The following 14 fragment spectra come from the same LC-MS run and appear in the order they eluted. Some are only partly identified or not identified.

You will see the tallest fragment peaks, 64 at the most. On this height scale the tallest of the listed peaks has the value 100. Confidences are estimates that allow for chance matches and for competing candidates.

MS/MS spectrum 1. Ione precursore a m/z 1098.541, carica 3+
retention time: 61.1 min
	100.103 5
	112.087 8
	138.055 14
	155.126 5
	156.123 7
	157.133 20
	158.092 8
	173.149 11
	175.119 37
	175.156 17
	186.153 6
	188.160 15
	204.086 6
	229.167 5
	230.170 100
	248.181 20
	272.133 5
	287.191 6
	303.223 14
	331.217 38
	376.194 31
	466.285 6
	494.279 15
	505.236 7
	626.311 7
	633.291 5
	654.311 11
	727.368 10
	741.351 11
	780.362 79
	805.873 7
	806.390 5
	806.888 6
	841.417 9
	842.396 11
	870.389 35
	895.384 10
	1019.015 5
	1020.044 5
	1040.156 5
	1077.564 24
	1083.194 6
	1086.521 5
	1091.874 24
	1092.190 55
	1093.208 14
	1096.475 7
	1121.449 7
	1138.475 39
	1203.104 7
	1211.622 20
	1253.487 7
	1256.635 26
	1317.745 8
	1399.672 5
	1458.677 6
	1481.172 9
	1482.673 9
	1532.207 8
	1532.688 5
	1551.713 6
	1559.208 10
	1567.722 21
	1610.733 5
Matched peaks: cleaved tag at 230.17, y6 at 780.36, precursor-NH3³⁺ at 1092.19, y9 at 1138.48, b1 at 331.22, y1 at 175.12, b5 at 870.39, y3 at 376.19, b15²⁺ at 1256.64, b12²⁺ at 1077.56, precursor-H2O³⁺ at 1091.87, y16²⁺ at 1211.62, b2 at 494.28, a1 at 303.22, b4 at 741.35, b3 at 654.31, b8²⁺ at 727.37, y7 at 895.38, y20²⁺ at 1481.17, b10²⁺ at 841.42, y1-NH3 at 158.09, immonium R-NH3 at 112.09, y9-NH3 at 1121.45, y11²⁺ at 805.87, b7 at 1096.48, a3 at 626.31, y16-NH3²⁺ at 1203.10, y4 at 505.24, y10 at 1253.49, a2 at 466.29, y19²⁺ at 1399.67, y5 at 633.29, y2-NH3 at 272.13, b11²⁺ at 1020.04, y11 at 1610.73
Best hit: (+229.16)-TYC(+57.02)SEPEK(+229.16)VEK(+229.16)DNEDFQESNR as its M+2 isotope
Confidence in the match: 99%
Neutral mass: 3292.601 Da (M+2 peak)

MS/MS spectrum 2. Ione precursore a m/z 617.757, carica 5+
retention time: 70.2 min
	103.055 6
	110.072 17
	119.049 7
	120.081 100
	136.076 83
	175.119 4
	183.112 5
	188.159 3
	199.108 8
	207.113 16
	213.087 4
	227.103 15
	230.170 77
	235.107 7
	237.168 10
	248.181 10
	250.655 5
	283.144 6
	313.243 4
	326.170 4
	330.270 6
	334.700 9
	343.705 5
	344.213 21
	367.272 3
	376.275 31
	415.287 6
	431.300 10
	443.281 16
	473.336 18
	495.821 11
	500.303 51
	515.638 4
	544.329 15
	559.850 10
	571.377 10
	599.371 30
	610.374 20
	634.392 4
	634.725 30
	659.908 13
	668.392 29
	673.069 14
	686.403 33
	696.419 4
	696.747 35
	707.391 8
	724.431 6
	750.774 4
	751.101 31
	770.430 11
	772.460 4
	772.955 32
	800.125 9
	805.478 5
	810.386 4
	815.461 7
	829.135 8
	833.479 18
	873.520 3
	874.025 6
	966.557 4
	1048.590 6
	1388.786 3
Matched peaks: immonium F at 120.08, immonium Y at 136.08, cleaved tag at 230.17, b3 at 500.30, y12³⁺ at 696.75, b5 at 686.40, y9²⁺ at 772.96, y1 at 376.28, y13³⁺ at 751.10, b4 at 599.37, y10³⁺ at 634.73, b5-H2O at 668.39, b1 at 344.21, y6²⁺ at 610.37, b6 at 833.48, int(SF-CO) at 207.11, b2 at 443.28, int(PE) at 227.10, int(ADK(+229.16)) at 544.33, y11³⁺ at 673.07, y7²⁺ at 659.91, b10²⁺ at 770.43, y4²⁺ at 495.82, a4 at 571.38, y3²⁺ at 431.30, y5²⁺ at 559.85, y14³⁺ at 800.13, y15³⁺ at 829.14, int(PE-CO) at 199.11, int(YADK(+229.16)) at 707.39, b6-H2O at 815.46, int(SF) at 235.11, a2 at 415.29, y8²⁺ at 724.43, a6 at 805.48, int(PEV) at 326.17, y9³⁺ at 515.64, y2²⁺ at 367.27
Best hit: (+229.16)-NVGVSFYADK(+229.16)PEVTQEQK(+229.16)K(+229.16) as its M+1 isotope
Confidence in the match: 99%
Neutral mass: 3083.749 Da (M+1 peak)

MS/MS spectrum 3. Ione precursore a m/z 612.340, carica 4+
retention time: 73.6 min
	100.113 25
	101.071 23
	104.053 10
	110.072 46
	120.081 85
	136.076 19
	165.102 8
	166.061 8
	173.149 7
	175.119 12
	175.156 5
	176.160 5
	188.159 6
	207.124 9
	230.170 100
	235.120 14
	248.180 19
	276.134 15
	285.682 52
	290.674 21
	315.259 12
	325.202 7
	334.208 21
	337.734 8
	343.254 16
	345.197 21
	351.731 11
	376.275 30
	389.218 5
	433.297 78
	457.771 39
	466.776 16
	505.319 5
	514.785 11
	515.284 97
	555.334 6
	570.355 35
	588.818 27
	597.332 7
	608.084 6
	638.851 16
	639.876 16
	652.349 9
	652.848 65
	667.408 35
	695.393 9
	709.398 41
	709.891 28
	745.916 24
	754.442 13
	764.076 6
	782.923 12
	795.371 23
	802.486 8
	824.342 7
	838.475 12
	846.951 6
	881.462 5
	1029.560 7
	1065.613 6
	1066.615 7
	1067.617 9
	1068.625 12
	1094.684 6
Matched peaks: cleaved tag at 230.17, b5²⁺ at 515.28, immonium F at 120.08, y2 at 433.30, b7²⁺ at 652.85, y3²⁺ at 285.68, immonium H at 110.07, b4²⁺ at 457.77, y3 at 570.36, y4 at 667.41, y1 at 376.28, b6²⁺ at 588.82, immonium Q at 101.07, y4²⁺ at 334.21, b1 at 345.20, int(FQ) at 276.13, int(PH) at 235.12, y5 at 754.44, b9²⁺ at 782.92, b2²⁺ at 351.73, int(PH-CO) at 207.12, b5 at 1029.56, b10²⁺ at 846.95, precursor-NH3⁴⁺ at 608.08, b11-H2O²⁺ at 881.46, int(FQL) at 389.22
Best hit: (+229.16)-DK(+229.16)PDN(+0.98)FQLFQSPHGK(+229.16)
Confidence in the match: 60%
Competing matches: (+229.16)-DK(+229.16)PDNFQ(+0.98)LFQSPHGK(+229.16), 10%
Neutral mass: 2445.331 Da

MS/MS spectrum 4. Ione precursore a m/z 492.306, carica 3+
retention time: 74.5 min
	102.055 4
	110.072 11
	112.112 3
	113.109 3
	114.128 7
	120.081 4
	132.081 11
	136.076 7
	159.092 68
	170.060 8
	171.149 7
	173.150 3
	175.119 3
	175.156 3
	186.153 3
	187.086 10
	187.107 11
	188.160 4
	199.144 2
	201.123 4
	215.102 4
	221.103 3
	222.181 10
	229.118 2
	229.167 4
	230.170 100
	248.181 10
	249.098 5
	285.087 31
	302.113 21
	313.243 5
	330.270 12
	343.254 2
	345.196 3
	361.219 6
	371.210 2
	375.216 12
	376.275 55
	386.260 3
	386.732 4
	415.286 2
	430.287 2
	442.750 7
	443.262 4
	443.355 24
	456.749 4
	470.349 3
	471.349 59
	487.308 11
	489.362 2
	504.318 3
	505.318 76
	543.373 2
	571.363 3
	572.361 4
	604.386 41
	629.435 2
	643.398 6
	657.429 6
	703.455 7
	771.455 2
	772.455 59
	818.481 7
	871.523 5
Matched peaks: cleaved tag at 230.17, y2 at 505.32, immonium W at 159.09, b2 at 471.35, b4 at 772.46, y1 at 376.28, y3 at 604.39, a2 at 443.36, int(WD) at 302.11, a1 at 330.27, y2-H2O at 487.31, int(DV-CO) at 187.11, int(VV-CO) at 171.15, y5 at 818.48, y4 at 703.46, b3 at 657.43, b5 at 871.52, b4²⁺ at 386.73, int(VE-CO) at 201.12, immonium E at 102.06, int(DV) at 215.10, int(VE) at 229.12, int(VV) at 199.14, a3 at 629.44
Best hit: K(+229.16)IWDVVEK(+229.16)
Confidence in the match: 90%
Neutral mass: 1473.896 Da

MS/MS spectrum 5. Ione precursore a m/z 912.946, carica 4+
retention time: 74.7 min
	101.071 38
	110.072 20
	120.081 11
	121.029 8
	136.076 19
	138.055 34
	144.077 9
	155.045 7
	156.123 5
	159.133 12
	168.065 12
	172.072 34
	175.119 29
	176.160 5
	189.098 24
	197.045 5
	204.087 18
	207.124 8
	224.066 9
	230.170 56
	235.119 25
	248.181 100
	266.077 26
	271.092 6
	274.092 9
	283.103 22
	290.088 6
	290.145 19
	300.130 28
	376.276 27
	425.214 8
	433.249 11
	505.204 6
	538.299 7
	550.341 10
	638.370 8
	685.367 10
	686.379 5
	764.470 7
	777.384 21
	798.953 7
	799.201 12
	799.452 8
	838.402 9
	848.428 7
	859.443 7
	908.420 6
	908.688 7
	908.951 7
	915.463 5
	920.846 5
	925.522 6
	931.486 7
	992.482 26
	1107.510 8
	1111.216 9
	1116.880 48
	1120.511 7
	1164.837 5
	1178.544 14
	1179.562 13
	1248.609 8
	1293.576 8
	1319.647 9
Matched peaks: cleaved tag at 230.17, immonium Q at 101.07, y1 at 175.12, y8 at 992.48, immonium H at 110.07, immonium Y at 136.08, y10 at 1178.54, immonium F at 120.08, y5 at 685.37, b20-H2O²⁺ at 1319.65, y9 at 1107.51, y11 at 1293.58, y3 at 425.21, y4 at 538.30, y6 at 848.43
Best hit: (+229.16)-NGQPESEDK(+229.16)YHTTAPQLDADGSYFLYSR as its M+1 isotope
Confidence in the match: 50%
Competing matches: (+229.16)-N(+0.98)GQPESEDK(+229.16)YHTTAPQLDADGSYFLYSR, 35%
Neutral mass: 3647.755 Da (M+1 peak)

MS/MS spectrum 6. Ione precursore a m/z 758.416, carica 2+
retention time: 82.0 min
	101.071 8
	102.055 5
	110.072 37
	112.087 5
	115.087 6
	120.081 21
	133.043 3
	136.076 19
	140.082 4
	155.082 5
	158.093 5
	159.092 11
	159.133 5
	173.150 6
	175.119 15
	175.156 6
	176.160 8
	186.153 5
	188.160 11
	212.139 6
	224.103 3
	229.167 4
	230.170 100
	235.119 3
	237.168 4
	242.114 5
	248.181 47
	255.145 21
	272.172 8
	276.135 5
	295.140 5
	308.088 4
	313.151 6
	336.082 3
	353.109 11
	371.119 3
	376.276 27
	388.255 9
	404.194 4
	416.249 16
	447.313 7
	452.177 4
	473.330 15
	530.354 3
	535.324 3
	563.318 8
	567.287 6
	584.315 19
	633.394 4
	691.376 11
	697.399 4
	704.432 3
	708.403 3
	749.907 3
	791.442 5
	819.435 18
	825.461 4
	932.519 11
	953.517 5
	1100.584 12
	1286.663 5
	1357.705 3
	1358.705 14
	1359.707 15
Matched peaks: cleaved tag at 230.17, immonium F at 120.08, y2-NH3 at 255.15, y6 at 584.32, b4 at 819.44, b1 at 416.25, y1 at 175.12, y10 at 1100.58, immonium W at 159.09, b5 at 932.52, b3 at 691.38, a1 at 388.26, y2 at 272.17, immonium Q at 101.07, b2 at 563.32, y6-NH3 at 567.29, int(PGSA) at 313.15, y9 at 953.52, int(PGS) at 242.11, y1-NH3 at 158.09, a4 at 791.44, immonium R-NH3 at 112.09, y8 at 825.46, y7 at 697.40, int(FQQ) at 404.19, precursor-NH3²⁺ at 749.91, int(PGS-H2O) at 224.10, a2 at 535.32
Best hit: (+229.16)-WFQQIPGSAPR
Confidence in the match: 99%
Neutral mass: 1514.817 Da

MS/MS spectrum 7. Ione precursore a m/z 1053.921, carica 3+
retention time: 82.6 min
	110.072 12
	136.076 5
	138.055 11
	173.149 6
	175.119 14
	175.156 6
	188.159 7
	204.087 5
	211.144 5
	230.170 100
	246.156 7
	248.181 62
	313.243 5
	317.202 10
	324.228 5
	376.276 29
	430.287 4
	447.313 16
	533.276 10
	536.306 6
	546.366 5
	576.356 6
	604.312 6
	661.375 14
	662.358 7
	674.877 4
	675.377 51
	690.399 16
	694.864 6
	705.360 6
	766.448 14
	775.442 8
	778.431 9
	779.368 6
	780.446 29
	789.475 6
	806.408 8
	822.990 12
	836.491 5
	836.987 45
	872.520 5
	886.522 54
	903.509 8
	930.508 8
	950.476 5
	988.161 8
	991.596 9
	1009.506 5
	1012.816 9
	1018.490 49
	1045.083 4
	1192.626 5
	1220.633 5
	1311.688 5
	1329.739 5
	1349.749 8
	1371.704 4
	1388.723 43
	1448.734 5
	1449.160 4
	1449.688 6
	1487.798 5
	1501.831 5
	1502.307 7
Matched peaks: cleaved tag at 230.17, b12²⁺ at 886.52, b8²⁺ at 675.38, b11²⁺ at 836.99, y11 at 1388.72, b10²⁺ at 780.45, y1 at 376.28, y4 at 690.40, y2 at 447.31, b3 at 533.28, b1 at 317.20, b6 at 806.41, b8 at 1349.75, y6 at 903.51, b4 at 604.31, b5 at 705.36, y11²⁺ at 694.86, y3 at 576.36, y12 at 1487.80, y9 at 1220.63, int(PL) at 211.14, int(PLL) at 324.23, y11-NH3 at 1371.70, y2-NH3 at 430.29
Best hit: (+229.16)-SSEATTWK(+229.16)PLLVPASTENVNEAK(+229.16)
Confidence in the match: 99%
Neutral mass: 3158.741 Da

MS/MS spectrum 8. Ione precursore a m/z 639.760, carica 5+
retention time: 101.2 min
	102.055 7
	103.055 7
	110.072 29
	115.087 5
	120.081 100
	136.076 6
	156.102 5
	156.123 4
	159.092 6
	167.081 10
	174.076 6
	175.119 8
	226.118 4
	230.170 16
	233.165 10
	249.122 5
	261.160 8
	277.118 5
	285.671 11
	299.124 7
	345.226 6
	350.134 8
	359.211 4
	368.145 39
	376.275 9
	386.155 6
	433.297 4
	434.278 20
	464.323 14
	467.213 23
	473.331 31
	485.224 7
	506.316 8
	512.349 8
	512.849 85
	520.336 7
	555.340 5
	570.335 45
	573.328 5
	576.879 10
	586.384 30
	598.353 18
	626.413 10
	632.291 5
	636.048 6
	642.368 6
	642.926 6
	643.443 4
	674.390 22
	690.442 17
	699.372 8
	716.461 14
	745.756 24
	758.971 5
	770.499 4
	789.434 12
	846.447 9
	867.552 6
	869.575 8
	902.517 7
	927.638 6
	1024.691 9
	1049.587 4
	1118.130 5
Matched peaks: immonium F at 120.08, y5 at 570.34, immonium H at 110.07, b15³⁺ at 745.76, b13³⁺ at 674.39, b11³⁺ at 598.35, b8²⁺ at 690.44, cleaved tag at 230.17, y5²⁺ at 285.67, b7²⁺ at 626.41, int(IF-CO) at 233.17, b6²⁺ at 576.88, y7 at 846.45, b9³⁺ at 506.32, y6 at 699.37, y1 at 175.12, int(IF) at 261.16, immonium E at 102.06, b5²⁺ at 520.34, b12³⁺ at 636.05, y3 at 345.23, b10³⁺ at 555.34, b9²⁺ at 758.97, int(FE) at 277.12, b15²⁺ at 1118.13, int(FE-CO) at 249.12, int(PQ) at 226.12
Best hit: (+229.16)-VK(+229.16)PQQLVQHFEIDVDIFEPQGIR as its M+1 isotope
Confidence in the match: 99%
Neutral mass: 3193.764 Da (M+1 peak)

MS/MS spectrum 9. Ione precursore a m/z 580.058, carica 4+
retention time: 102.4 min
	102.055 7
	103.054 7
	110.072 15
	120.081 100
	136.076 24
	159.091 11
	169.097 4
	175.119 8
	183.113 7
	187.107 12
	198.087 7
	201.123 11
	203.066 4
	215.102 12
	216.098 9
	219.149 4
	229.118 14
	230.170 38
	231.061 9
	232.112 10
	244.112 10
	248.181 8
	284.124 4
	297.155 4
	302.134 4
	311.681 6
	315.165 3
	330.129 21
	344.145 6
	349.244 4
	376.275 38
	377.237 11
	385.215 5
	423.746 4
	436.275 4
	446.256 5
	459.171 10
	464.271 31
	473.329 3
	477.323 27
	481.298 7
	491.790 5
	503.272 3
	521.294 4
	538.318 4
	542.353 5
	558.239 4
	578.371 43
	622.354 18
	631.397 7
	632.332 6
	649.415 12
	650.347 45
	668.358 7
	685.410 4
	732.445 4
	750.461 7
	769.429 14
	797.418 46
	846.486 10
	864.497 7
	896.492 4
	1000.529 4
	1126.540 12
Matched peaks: immonium F at 120.08, b4 at 797.42, b3 at 650.35, y3 at 578.37, cleaved tag at 230.17, y1 at 376.28, b2 at 464.27, y2 at 477.32, int(VDD) at 330.13, a3 at 622.35, int(VE) at 229.12, int(VD-CO) at 187.11, b7 at 1126.54, int(VD) at 215.10, immonium W at 159.09, b1 at 377.24, int(VE-CO) at 201.12, int(DDVE) at 459.17, y6-H2O at 846.49, int(DD) at 231.06, int(NT) at 216.10, int(NT-H2O) at 198.09, y5 at 750.46, y6 at 864.50, immonium E at 102.06, y4-H2O at 631.40, int(DVE) at 344.15, b2-H2O at 446.26, a2 at 436.28, b5 at 896.49, y5-H2O at 732.45, a1 at 349.24, int(DD-CO) at 203.07, y6-H2O²⁺ at 423.75, int(VNT-H2O) at 297.16, int(VNT) at 315.17
Best hit: (+229.16)-FSWFVDDVEVNTATTK(+229.16)
Confidence in the match: 99%
Neutral mass: 2316.203 Da

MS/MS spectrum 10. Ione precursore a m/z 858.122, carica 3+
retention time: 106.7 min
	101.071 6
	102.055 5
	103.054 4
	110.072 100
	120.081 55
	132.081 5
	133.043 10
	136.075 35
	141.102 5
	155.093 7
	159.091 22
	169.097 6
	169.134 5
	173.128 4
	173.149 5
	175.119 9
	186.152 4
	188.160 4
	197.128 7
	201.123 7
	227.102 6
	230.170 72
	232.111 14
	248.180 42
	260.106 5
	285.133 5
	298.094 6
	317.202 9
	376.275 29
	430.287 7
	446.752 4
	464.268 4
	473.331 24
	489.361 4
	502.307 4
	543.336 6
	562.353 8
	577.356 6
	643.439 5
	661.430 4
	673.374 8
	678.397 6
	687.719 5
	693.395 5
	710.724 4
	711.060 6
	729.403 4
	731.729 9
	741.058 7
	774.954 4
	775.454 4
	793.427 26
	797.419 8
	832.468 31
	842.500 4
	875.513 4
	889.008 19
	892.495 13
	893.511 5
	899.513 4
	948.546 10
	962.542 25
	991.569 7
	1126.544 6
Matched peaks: immonium H at 110.07, cleaved tag at 230.17, immonium F at 120.08, b11²⁺ at 832.47, b5 at 793.43, b13²⁺ at 962.54, b12²⁺ at 889.01, b6 at 892.50, immonium C(cam) at 133.04, b1 at 317.20, int(AEK(+229.16)D) at 673.37, b2 at 430.29, b7 at 991.57, b3 at 577.36, b4 at 678.40, immonium E at 102.06, b10²⁺ isotope at 775.45, b10²⁺ at 774.95
Best hit: (+229.16)-SLFTDVVAEK(+229.16)DLFHC(+57.02)VSF
Confidence in the match: 99%
Neutral mass: 2571.344 Da

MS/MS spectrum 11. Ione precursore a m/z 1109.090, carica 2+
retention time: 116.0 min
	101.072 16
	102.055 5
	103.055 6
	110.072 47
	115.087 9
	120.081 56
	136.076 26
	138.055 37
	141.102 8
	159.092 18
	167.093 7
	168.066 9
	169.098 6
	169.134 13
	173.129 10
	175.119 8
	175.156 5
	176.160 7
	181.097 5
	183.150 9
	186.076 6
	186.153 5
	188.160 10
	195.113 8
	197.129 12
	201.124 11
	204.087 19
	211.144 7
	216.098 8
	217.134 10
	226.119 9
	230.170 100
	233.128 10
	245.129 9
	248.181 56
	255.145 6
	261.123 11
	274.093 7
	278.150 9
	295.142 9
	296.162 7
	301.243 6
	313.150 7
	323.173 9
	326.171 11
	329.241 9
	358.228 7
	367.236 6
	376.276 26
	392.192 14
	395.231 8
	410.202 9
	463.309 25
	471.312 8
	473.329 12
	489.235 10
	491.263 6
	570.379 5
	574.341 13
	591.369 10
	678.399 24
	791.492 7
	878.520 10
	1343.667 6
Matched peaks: cleaved tag at 230.17, immonium F at 120.08, immonium W at 159.09, b4 at 574.34, b1 at 329.24, y1 at 175.12, a1 at 301.24, y2-NH3 at 255.15, y13 at 1343.67
Best hit: (+229.16)-VASSLWTFSFGLGAFSGPR as its M+1 isotope
Confidence in the match: 60%
Neutral mass: 2216.165 Da (M+1 peak)

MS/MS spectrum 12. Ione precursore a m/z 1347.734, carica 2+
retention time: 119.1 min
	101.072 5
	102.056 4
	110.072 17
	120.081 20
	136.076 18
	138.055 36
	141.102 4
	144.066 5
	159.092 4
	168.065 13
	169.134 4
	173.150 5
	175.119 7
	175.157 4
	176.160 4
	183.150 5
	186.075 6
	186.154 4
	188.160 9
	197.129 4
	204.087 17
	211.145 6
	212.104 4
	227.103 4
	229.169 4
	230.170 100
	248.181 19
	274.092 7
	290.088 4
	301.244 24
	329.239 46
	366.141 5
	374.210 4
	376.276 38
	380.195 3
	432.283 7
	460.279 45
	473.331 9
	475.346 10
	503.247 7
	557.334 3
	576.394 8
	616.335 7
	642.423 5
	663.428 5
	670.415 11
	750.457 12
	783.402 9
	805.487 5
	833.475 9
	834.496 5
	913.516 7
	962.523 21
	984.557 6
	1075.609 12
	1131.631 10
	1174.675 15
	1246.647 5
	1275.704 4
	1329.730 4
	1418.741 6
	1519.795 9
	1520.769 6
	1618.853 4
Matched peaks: cleaved tag at 230.17, b1 at 329.24, b2 at 460.28, y1 at 376.28, a1 at 301.24, b6 at 962.52, immonium F at 120.08, immonium Y at 136.08, b8 at 1174.68, b7 at 1075.61, y5 at 750.46, b4 at 670.42, y8 at 1131.63, y2 at 475.35, b5 at 833.48, y12 at 1519.80, y3 at 576.39, int(PLYEL) at 616.34, y6 at 913.52, a2 at 432.28, int(PLYE) at 503.25, y7 at 984.56, int(PL) at 211.15, y11 at 1418.74, y4 at 663.43, y9 at 1246.65, a5 at 805.49, a4 at 642.42, int(PL-CO) at 183.15, int(PLY) at 374.21, immonium E at 102.06, y13 at 1618.85, b3 at 557.33
Best hit: (+229.16)-VMPLYELVTATDFAYSSTVK(+229.16) as its M+1 isotope
Confidence in the match: 99%
Neutral mass: 2693.453 Da (M+1 peak)

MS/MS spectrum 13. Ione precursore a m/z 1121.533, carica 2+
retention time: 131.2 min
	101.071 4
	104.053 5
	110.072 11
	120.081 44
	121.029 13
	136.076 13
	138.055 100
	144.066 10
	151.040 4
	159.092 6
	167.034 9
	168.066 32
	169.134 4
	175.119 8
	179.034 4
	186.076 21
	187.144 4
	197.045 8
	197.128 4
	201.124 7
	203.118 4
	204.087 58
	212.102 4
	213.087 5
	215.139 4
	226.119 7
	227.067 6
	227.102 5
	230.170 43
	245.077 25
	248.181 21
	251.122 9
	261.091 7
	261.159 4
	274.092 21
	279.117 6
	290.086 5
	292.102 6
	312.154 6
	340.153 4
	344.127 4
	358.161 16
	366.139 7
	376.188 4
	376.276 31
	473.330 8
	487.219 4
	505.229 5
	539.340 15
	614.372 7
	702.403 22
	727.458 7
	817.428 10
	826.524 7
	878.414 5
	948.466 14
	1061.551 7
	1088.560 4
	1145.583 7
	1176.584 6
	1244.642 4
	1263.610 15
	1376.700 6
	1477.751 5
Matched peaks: immonium F at 120.08, cleaved tag at 230.17, y1 at 376.28, b2 at 245.08, y3 at 702.40, b3 at 358.16, y2 at 539.34, y8 at 1263.61, y5 at 948.47, immonium Y at 136.08, y4 at 817.43, y6 at 1061.55, b2-H2O at 227.07, y7 at 1176.58, y9 at 1376.70, y10 at 1477.75, immonium M at 104.05, b4 at 505.23, b4-H2O at 487.22, b3-H2O at 340.15, int(DIF) at 376.19
Best hit: EDIFMETLSDIMDYYK(+229.16)
Confidence in the match: 99%
Neutral mass: 2241.051 Da

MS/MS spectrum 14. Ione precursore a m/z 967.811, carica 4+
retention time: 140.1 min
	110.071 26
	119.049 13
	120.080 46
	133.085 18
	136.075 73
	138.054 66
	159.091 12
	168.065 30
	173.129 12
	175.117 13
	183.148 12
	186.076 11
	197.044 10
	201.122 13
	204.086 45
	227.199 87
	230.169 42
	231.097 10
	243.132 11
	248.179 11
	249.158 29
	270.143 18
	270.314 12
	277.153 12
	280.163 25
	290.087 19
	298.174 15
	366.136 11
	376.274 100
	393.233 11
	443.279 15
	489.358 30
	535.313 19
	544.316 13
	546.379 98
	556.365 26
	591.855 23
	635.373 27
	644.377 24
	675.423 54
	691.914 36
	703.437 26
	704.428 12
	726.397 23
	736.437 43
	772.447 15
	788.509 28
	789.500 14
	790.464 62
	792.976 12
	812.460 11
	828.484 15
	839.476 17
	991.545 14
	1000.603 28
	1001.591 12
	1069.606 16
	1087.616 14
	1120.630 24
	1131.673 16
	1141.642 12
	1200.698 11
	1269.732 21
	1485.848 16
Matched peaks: y1 at 376.27, y3 at 546.38, b5 at 790.46, y4 at 675.42, immonium F at 120.08, cleaved tag at 230.17, y2 at 489.36, y5 at 788.51, b7 at 1000.60, immonium H at 110.07, b3 at 556.37, b4 at 703.44, int(SPL-H2O) at 280.16, b10-H2O at 1269.73, b8-H2O at 1069.61, y8 at 1131.67, y12 at 1485.85, b5-H2O at 772.45, int(SPL) at 298.17, b2 at 443.28, b8 at 1087.62, int(LS) at 201.12, y20²⁺ at 1141.64, int(LS-CO) at 173.13, int(EI) at 243.13, b9 at 1200.70, int(TE) at 231.10
Best hit: (+229.16)-NVIFSPLSISIALAFLSLGAHGPTVTEILEGLK(+229.16) as its M+2 isotope
Confidence in the match: 90%
Neutral mass: 3867.215 Da (M+2 peak)

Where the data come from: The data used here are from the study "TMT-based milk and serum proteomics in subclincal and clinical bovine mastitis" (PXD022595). The sample is from Bos taurus. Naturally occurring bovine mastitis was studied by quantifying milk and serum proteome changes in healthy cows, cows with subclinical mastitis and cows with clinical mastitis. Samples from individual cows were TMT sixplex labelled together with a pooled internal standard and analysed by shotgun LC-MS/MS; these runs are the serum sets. The sample: material: serum. Digest: trypsin. For these measurements the instrument was Q Exactive.